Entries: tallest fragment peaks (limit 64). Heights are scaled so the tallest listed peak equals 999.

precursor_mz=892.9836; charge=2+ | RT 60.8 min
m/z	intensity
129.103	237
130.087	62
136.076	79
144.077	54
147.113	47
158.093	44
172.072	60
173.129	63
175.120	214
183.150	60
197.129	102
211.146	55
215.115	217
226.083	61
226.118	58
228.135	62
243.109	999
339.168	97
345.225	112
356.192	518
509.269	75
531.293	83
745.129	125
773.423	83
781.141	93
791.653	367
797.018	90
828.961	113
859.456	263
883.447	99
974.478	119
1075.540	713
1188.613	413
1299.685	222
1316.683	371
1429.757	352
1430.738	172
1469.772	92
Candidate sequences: {"(cam)-NALLQLTDSQIADVAR": "favoured, 80%", "anything else": "outside chance, 20%"}
Neutral mass: 1783.953 Da
Fragment annotation: y1 175.120, y3 345.225, y5 531.293, y8 859.456, y9 974.478, y10 1075.540, y11 1188.613, y12 1316.683, y13 1429.757, b1 172.072, b2 243.109, b3 356.192, y1-NH3 158.093, b2-NH3 226.083, b3-NH3 339.168, a1 144.077, a2 215.115

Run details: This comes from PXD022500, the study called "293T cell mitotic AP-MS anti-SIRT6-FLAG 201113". The biological material was derived from Homo sapiens. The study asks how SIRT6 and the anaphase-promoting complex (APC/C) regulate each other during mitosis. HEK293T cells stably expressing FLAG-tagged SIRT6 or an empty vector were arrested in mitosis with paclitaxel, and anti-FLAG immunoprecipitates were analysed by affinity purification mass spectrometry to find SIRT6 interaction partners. Sample details: strain: HEK293T; material: cells; treatment: paclitaxel (mitotic arrest); time: mitosis; medium: DMEM with 10% fetal bovine serum; extract: anti-FLAG immunoprecipitation, in-gel digest. Digested with trypsin. Acquisition: HCD on Q Exactive HF.